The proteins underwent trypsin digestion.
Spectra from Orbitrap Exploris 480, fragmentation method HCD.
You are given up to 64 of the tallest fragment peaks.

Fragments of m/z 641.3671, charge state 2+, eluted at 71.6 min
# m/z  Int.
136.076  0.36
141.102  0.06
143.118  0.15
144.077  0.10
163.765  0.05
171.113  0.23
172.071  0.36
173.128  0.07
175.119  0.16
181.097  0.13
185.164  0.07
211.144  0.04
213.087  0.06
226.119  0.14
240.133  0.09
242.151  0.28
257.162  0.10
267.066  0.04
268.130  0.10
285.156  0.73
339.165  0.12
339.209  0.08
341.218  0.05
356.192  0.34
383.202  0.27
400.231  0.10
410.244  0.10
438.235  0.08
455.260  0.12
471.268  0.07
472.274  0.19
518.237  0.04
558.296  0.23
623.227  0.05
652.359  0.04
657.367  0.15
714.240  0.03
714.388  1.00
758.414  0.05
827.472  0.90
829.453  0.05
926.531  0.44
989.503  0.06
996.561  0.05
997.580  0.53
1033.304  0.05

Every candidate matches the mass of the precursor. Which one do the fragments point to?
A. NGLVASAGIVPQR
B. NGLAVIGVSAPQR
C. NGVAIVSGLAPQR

Result: B, NGLAVIGVSAPQR.

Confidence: 99%
Peak identities: 143.118 = internal GL-CO; 144.077 = a2; 171.113 = internal GL; 172.071 = b2; 175.119 = y1; 226.119 = internal PQ; 242.151 = internal GLA; 257.162 = a3; 268.130 = b3-NH3; 285.156 = b3; 339.165 = b4-NH3; 341.218 = internal GLAV; 356.192 = b4; 383.202 = y3-NH3; 400.231 = y3; 438.235 = b5-NH3; 455.260 = b5; 471.268 = y4; 558.296 = y5; 657.367 = y6; 714.388 = y7; 827.472 = y8; 926.531 = y9; 997.580 = y10